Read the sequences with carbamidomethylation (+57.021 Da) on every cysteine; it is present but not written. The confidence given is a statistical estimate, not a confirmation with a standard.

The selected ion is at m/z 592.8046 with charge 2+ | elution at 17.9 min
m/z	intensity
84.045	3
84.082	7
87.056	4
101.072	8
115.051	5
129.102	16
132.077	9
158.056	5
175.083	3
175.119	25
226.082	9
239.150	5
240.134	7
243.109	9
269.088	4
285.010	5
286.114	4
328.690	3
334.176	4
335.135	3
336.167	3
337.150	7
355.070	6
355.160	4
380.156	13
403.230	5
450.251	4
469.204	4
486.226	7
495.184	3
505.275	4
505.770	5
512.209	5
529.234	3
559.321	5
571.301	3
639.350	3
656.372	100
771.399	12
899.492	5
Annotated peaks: 84.045 = Imm-Q-NH3 | 84.082 = Imm-K-NH3 | 87.056 = Imm-N | 101.072 = Imm-Q | 158.056 = b1 | 175.119 = y1 | 269.088 = b2-NH3 | 286.114 = b2 | 328.690 = y6²⁺ | 403.230 = y3 | 450.251 = y8²⁺ | 505.275 = y9-H2O²⁺ | 505.770 = y9-NH3²⁺ | 512.209 = b4-NH3 | 529.234 = b4 | 559.321 = y5 | 639.350 = y6-NH3 | 656.372 = y6 | 771.399 = y7 | 899.492 = y8
Possible peptides:
#1 (carb)-NQKDPGVLDR 99%
Molecular formula: C48H81N17O18
Calculated mass: 1183.5945 Da
Error: +0.1 ppm
Bonds covered: 7 of 9
Protein: Protein S100-A11 (S100A11, P31949)
Location: 53-62
Stretches of unproven order: G6-V7, L8-D9

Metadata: The sample analysed here came from Homo sapiens. Proteins were subjected to digestion with trypsin. The spectra were recorded with HCD fragmentation.